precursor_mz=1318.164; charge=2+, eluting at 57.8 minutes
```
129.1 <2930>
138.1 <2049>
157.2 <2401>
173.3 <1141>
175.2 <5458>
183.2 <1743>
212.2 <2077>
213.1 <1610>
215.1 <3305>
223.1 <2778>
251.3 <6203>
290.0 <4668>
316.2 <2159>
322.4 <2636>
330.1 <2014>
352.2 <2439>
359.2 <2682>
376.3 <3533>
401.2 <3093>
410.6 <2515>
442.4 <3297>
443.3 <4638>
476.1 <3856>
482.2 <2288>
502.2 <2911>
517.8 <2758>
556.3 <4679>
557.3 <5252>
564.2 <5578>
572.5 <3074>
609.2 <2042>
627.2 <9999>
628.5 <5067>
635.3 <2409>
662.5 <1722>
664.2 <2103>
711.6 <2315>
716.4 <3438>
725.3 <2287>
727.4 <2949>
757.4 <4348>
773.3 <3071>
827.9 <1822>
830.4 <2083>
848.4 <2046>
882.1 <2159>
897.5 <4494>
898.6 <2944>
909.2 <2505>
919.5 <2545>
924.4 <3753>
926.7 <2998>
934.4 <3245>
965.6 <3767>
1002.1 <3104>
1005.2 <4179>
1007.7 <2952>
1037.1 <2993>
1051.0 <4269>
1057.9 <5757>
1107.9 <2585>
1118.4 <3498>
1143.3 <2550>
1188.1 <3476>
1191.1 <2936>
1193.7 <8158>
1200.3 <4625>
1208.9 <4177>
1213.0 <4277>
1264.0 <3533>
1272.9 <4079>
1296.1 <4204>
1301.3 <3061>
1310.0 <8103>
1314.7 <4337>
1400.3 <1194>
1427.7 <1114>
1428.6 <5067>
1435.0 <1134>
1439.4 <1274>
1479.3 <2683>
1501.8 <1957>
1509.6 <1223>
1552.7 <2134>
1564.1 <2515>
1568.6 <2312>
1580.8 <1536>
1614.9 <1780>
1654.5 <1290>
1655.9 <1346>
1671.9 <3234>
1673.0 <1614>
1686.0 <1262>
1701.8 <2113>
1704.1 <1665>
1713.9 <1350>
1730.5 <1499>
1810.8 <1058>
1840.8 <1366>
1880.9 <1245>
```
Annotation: 175.2 y1 +R, 322.4 y2 +F, 564.2 y4 +KN, 1427.7 y11, 1005.2 y16^2, 251.3 b2 +HL, 352.2 b3 +T, 556.3 b5 +GF, 627.2 b6 +A, 965.6 b9 +PQI, 1208.9 b11 +KD, 157.2 y1-H2O, 609.2 b6-H2O, 223.1 a2
Best hit: HLTGFAPQIKDEVFEETEKNFR
Match confidence: 0.90
Theoretical neutral mass: 2634.3078 Da
Cleavages seen: 9 of 21
Protein: Dynamin-binding protein (DNMBP, Q6XZF7)
Observed mass: 2634.313 Da

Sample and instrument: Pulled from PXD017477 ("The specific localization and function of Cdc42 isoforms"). Sampled organism(s): Homo sapiens. Sample details: strain: HEK; material: cell lysate; extract: GFP-Trap immunoprecipitation, on-bead trypsin/LysC digest; time: 2 days after transfection. Digestion of the proteins employed trypsin. Setup: Orbitrap Fusion, HCD. Fragment m/z values are accurate only to about 0.5.